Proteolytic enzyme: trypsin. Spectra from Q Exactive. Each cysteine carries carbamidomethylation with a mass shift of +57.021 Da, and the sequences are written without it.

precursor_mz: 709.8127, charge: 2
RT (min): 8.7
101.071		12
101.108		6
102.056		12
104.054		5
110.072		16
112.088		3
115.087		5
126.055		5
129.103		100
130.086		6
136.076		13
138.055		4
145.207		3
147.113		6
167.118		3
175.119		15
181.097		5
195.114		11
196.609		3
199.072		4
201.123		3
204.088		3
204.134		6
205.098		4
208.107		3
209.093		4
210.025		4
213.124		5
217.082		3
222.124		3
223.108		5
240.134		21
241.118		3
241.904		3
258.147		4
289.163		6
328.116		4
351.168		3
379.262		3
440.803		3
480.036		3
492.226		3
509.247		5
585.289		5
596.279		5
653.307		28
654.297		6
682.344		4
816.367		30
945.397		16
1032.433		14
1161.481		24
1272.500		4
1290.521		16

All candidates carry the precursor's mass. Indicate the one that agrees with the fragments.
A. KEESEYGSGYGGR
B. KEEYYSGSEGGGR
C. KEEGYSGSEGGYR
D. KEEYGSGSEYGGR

Candidate A.

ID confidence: near certain, 99%
Labelled peaks:
| m/z | ion |
|---|---|
| 816.367 | y8 |
| 653.307 | y7 |
| 1161.481 | y11 |
| 240.134 | b2-H2O |
| 945.397 | y9 |
| 1290.521 | y12 |
| 175.119 | y1 |
| 1032.433 | y10 |
| 136.076 | Y immonium |
| 102.056 | E immonium |
| 101.108 | a1 |
| 289.163 | y3 |
| 509.247 | y5 |
| 596.279 | y6 |
| 1272.500 | y12-H2O |
| 258.147 | b2 |
| 199.072 | ES-H2O internal |
| 217.082 | ES internal |
| 112.088 | R-NH3 immonium |
| 492.226 | y5-NH3 |
| 241.118 | b2-NH3 |